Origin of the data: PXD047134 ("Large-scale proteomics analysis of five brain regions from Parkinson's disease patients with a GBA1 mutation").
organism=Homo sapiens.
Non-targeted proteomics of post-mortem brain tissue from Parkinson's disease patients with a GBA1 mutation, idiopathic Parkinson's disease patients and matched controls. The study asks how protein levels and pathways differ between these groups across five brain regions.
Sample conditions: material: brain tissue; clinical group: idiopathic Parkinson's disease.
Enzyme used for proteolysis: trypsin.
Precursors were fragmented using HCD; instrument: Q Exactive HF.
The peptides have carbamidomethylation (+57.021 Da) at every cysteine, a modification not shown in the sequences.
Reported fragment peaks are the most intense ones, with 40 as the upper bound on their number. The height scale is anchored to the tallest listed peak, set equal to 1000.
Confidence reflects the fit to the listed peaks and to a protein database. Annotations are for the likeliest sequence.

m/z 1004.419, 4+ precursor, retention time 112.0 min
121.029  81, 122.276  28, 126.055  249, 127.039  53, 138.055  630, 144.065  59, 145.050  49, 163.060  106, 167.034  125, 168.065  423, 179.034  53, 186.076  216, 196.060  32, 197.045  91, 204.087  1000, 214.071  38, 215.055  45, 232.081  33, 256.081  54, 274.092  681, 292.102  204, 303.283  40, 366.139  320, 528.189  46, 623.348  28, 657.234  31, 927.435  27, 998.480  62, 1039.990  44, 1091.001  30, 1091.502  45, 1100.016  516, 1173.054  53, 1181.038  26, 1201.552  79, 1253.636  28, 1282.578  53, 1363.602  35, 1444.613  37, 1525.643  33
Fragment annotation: no ion series assigned
Leading candidate: unidentified
Precursor neutral mass: 4013.647 Da